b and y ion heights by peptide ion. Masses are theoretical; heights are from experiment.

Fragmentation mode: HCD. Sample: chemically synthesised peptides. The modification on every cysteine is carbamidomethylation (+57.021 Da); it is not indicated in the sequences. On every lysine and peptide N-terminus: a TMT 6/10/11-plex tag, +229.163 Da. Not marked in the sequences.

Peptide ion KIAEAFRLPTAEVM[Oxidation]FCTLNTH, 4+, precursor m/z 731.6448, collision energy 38
-----
* (156.077,100) "y1"
* (596.026,44) "b12 3+"
* (678.060,36) "b14 3+"
* (893.535,35) "b12 2+"
* (629.049,33) "b13 3+"
* (257.124,23) "y2"
* (943.069,20) "b13 2+"
* (1016.587,12) "b14 2+"
* (371.167,11) "y3"
* (294.218,8) "b1 2+"
* (486.318,6) "b5 2+"
* (637.903,6) "b7 2+"
* (350.760,5) "b2 2+"
* (425.604,5) "b7 3+"
* (450.800,5) "b4 2+"
* (727.083,5) "b15 3+"
* (829.014,5) "b11 2+"
* (386.278,4) "b3 2+"
* (553.012,4) "b11 3+"
* (559.852,4) "b6 2+"
* (587.428,4) "b1"
* (484.251,3) "y4"
* (585.299,3) "y5"
* (793.495,3) "b10 2+"
* (529.333,2) "b10 3+"
* (745.330,2) "y6"
* (892.398,2) "y7"
* (1090.121,2) "b15 2+"
* (900.592,1) "b4"
* (1170.136,1) "b16 2+"
-----

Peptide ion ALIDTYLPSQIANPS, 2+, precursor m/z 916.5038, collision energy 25
-----
* (1019.597,100) "b7"
* (203.103,92) "y2"
* (906.513,21) "b6"
* (317.146,18) "y3"
* (813.410,10) "y8"
* (642.402,7) "b4"
* (743.450,5) "b5"
* (1331.741,5) "b10"
* (1515.862,5) "b12"
* (1629.905,5) "b13"
* (1444.825,4) "b11"
* (388.183,3) "y4"
* (501.267,3) "y5"
* (527.375,3) "b3"
* (1203.682,3) "b9"
* (926.494,2) "y9"
* (301.207,1) "b1"
* (414.291,1) "b2"
-----

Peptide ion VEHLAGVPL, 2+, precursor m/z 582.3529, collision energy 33
-----
* (229.155,100) "y2"
* (418.745,69) "b6 2+"
* (935.551,25) "b7"
* (836.483,24) "b6"
* (595.340,21) "b3"
* (390.234,16) "b5 2+"
* (354.716,14) "b4 2+"
* (468.279,8) "b7 2+"
* (708.424,8) "b4"
* (458.281,6) "b2"
* (779.461,6) "b5"
* (329.239,2) "b1"
* (328.223,1) "y3"
-----